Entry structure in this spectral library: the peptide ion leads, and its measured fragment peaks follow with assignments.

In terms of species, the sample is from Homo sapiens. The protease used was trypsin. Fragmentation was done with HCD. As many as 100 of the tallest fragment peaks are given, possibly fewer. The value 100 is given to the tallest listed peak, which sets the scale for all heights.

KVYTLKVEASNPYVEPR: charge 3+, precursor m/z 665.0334
111.783 / 1
120.081 / 2
129.103 / 72
131.118 / 5
136.076 / 4 (imm(Y))
144.315 / 2
159.077 / 2 (int. AS)
183.150 / 5
183.235 / 2
186.125 / 14
208.096 / 3
225.124 / 3
228.170 / 6 (b2)
229.119 / 4 (int. VE)
233.129 / 12 (int. PY-28)
242.150 / 11
242.186 / 3 (int. LK)
255.144 / 4 (y2-17)
261.125 / 5 (int. PY)
263.139 / 3 (int. VY)
272.173 / 60 (y2)
301.086 / 3
339.166 / 3
360.194 / 4 (int. PYV)
380.704 / 40 (y6^2)
388.864 / 2
401.216 / 14 (y3)
428.248 / 4
481.790 / 3
500.288 / 33 (y4)
515.285 / 3
551.323 / 4 (b10-18^2)
551.815 / 3 (b10-17^2)
560.829 / 3
587.361 / 4 (b5-18)
605.367 / 22 (b5)
629.327 / 3
653.670 / 4
657.367 / 3 (b12-17^2)
660.036 / 4
663.351 / 28 (y5)
689.862 / 6
694.859 / 4 (y12^2)
760.400 / 100 (y6)
867.457 / 3
874.444 / 11 (y7)
876.454 / 12
876.955 / 15
883.468 / 12 (y15^2)
899.502 / 4
932.994 / 14 (y16^2)
934.029 / 3
961.479 / 11 (y8)
1032.523 / 14 (y9)
1115.501 / 14
1119.615 / 4
1161.554 / 17 (y10)
1216.679 / 4 (b11-17)
1233.698 / 4 (b11)
1234.690 / 4 (b11 isotope)
1260.630 / 11 (y11)
1973.257 / 4
Assignment confidence: secure

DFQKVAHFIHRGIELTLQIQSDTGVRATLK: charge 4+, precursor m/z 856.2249
110.072 / 26 (imm(H))
120.081 / 30 (imm(F))
129.102 / 41 (y1-18)
130.086 / 17 (y1-17)
136.076 / 54
143.118 / 12 (int. VA-28)
147.113 / 30 (y1)
157.097 / 12 (int. GV)
157.133 / 11
171.113 / 8 (int. VA)
185.165 / 9
235.107 / 42 (a2)
240.134 / 14
242.149 / 16 (int. LQ)
263.102 / 19 (b2)
280.129 / 9
299.138 / 18
391.160 / 20 (b3)
423.264 / 45 (y8^2)
466.252 / 16
519.255 / 8 (b4)
524.295 / 12 (y10^2)
579.316 / 14 (y11-18^2)
588.311 / 16
588.823 / 9
595.296 / 9
600.320 / 11 (b5-18)
618.326 / 32 (b5)
625.671 / 19
631.677 / 16 (b16^3)
644.867 / 20 (y12^2)
664.036 / 9
669.369 / 10 (b17^3)
675.042 / 12
689.362 / 12 (b6)
690.362 / 15 (b11^2)
694.367 / 12
712.057 / 38 (b18^3)
744.477 / 20 (y7)
758.931 / 12
759.184 / 8
759.421 / 9
775.431 / 10 (b13^2)
786.454 / 18
786.691 / 14
786.943 / 11
787.434 / 9
807.449 / 8 (y15-17^2)
808.459 / 11
817.466 / 8
826.421 / 11 (b7)
827.472 / 11 (y29^4)
827.718 / 27 (y29^4 isotope)
827.960 / 19
839.940 / 12 (b14^2)
840.449 / 17 (b14^2 isotope)
845.524 / 38 (y8)
847.969 / 10
851.729 / 11 (parent-18^4)
851.971 / 61 (parent-17^4)
852.217 / 67 (parent-17^4 isotope)
866.823 / 11
896.480 / 15 (b15^2)
911.834 / 13 (y24^3)
924.997 / 11
930.187 / 11
930.505 / 9
935.527 / 43 (y25^3)
938.005 / 40 (b16-18^2)
947.012 / 36 (b16^2)
960.545 / 28 (y9)
962.867 / 9
968.553 / 27 (y26^3)
969.860 / 10
973.490 / 9 (b8)
989.546 / 8
994.548 / 18 (b17-18^2)
995.537 / 14
1003.554 / 44 (b17^2)
1011.249 / 21 (y27^3)
1011.902 / 35
1029.562 / 13 (y10-18)
1047.578 / 100 (y10)
1049.237 / 9
1050.566 / 9
1054.908 / 17 (b28^3)
1059.086 / 10 (b18-17^2)
1067.581 / 96 (b18^2)
1078.973 / 10
1086.917 / 10
1092.598 / 11 (b29^3)
1124.130 / 30 (b19^2)
1157.632 / 13 (y11-18)
1158.616 / 27 (y11-17)
1161.634 / 9
1175.639 / 65 (y11)
1177.628 / 11
1288.722 / 32 (y12)
1289.178 / 13 (b22^2)
1289.700 / 36
Assignment confidence: secure

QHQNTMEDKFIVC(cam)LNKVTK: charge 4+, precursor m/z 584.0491
101.072 / 10 (a1)
102.056 / 20 (imm(E))
104.053 / 22 (imm(M))
110.072 / 23 (imm(H))
120.081 / 88 (imm(F))
129.103 / 77 (y1-18)
130.087 / 22 (y1-17)
133.043 / 30 (imm(C(cam)))
133.128 / 10
136.076 / 14
137.117 / 23
147.113 / 27 (y1)
155.128 / 9
159.092 / 25
165.103 / 12
175.119 / 7
220.119 / 9
221.104 / 20
226.119 / 24
228.135 / 8 (int. LN)
233.166 / 13 (int. FI-28)
244.130 / 10 (int. DK)
248.115 / 17 (b2-18)
248.161 / 19 (y2)
249.098 / 37 (b2-17)
261.159 / 10 (int. FI)
266.125 / 9 (b2)
268.211 / 14
274.122 / 11 (int. C(cam)L)
276.135 / 22
296.135 / 11 (b5-18^2)
347.229 / 11 (y3)
377.157 / 9 (b3-17)
431.748 / 11 (y7^2)
469.733 / 8
475.324 / 8 (y4)
481.279 / 9 (y8^2)
488.947 / 7 (y12^3)
489.283 / 10 (y12^3 isotope)
490.217 / 8 (b4-18)
491.199 / 9 (b4-17)
492.216 / 9
510.339 / 7
549.783 / 12
550.277 / 10
552.537 / 7
574.237 / 13
575.296 / 14
575.541 / 26
575.785 / 18
579.549 / 28 (parent-18^4)
579.797 / 100 (parent-17^4)
580.046 / 92 (parent-17^4 isotope)
589.370 / 24 (y5)
591.268 / 9 (b5-18)
592.251 / 21 (b5-17)
602.839 / 7 (y10-17^2)
603.088 / 8
603.341 / 8 (y10-17^2 isotope)
609.268 / 9 (b5)
611.357 / 20 (y10^2)
612.264 / 8
614.302 / 29
615.323 / 12
621.269 / 14 (b10-18^2)
621.768 / 19 (b10-17^2)
622.259 / 10
624.380 / 8
635.104 / 15
635.347 / 15
655.322 / 8
663.834 / 18
664.325 / 12
677.818 / 14 (b11-18^2)
678.311 / 12 (b11-17^2)
684.685 / 14
699.388 / 9
702.456 / 23 (y6)
708.297 / 8
725.434 / 13
727.347 / 8 (b12-18^2)
727.852 / 13 (b12-18^2 isotope)
732.914 / 11 (y12^2)
733.419 / 11 (y12^2 isotope)
768.401 / 7
776.441 / 20
788.424 / 7 (y13-18^2)
788.929 / 11 (y13-17^2)
797.438 / 27 (y13^2)
803.446 / 10
845.458 / 7 (y7-17)
846.461 / 11
852.320 / 9
862.482 / 33 (y7)
862.952 / 9 (y14^2)
864.468 / 9
921.443 / 8
925.518 / 8
961.556 / 21 (y8)
967.345 / 10
Assignment confidence: secure

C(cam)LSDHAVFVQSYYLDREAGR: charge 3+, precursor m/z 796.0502
101.071 / 9 (imm(Q))
102.056 / 19 (imm(E))
110.072 / 25 (imm(H))
112.087 / 4 (imm(R-17))
120.081 / 22 (imm(F))
129.103 / 25
133.043 / 14 (a1)
133.127 / 7
136.076 / 33 (imm(Y))
137.117 / 13
155.117 / 4
159.093 / 4
171.077 / 4
173.129 / 4 (int. LS-28)
175.119 / 15 (y1)
183.113 / 7 (int. LS-18)
183.149 / 9
189.088 / 6
201.124 / 11 (int. LS)
209.104 / 4 (int. HA)
215.140 / 4
216.098 / 3 (int. QS)
217.082 / 7
229.101 / 7
246.128 / 97 (a2)
274.122 / 28 (b2)
294.665 / 36 (y5^2)
303.178 / 17 (y3)
322.115 / 3 (int. SDH-18)
340.126 / 8 (int. SDH)
361.156 / 11 (b3)
411.164 / 7 (int. SDHA)
458.174 / 4 (b4-18)
476.182 / 7 (b4)
570.304 / 7 (y5-18)
571.298 / 4 (y5-17)
585.243 / 13 (a5)
588.320 / 11 (y5)
613.239 / 25 (b5)
613.635 / 6
637.657 / 17
637.991 / 23
638.337 / 12
656.284 / 10 (a6)
660.021 / 7
660.346 / 3
675.997 / 4 (y17^3)
679.333 / 12 (y11^2)
684.279 / 25 (b6)
686.315 / 4 (y6-17)
703.402 / 4
705.011 / 23 (y18^3)
728.861 / 15 (y12^2)
739.360 / 3
743.041 / 15
754.360 / 8
755.033 / 4
756.369 / 4
764.365 / 10
765.711 / 4
781.372 / 4
783.340 / 19 (b7)
784.373 / 15
787.365 / 3
790.050 / 24 (parent-18^3)
790.376 / 95 (parent-17^3)
794.401 / 8
797.701 / 16
799.404 / 8 (y7-17)
802.398 / 63 (y13^2)
810.445 / 3
814.889 / 16
815.393 / 19
851.933 / 52 (y14^2)
852.434 / 66 (y14^2 isotope)
858.402 / 3
871.421 / 7
887.451 / 78 (y15^2)
911.450 / 11
919.955 / 40
930.422 / 12 (b8)
934.461 / 4
955.984 / 37 (y16^2)
956.485 / 63 (y16^2 isotope)
962.462 / 8 (y8-17)
963.477 / 4
976.466 / 7
979.482 / 4 (y8)
1013.501 / 16 (y17^2)
1013.994 / 23 (y17^2 isotope)
1027.989 / 7
1029.488 / 10 (b9)
1043.486 / 34
1048.011 / 4 (y18-18^2)
1048.996 / 8
1057.015 / 63 (y18^2)
1057.513 / 100 (y18^2 isotope)
1092.494 / 3
1212.555 / 9 (y10-17)
1325.602 / 4
Assignment confidence: secure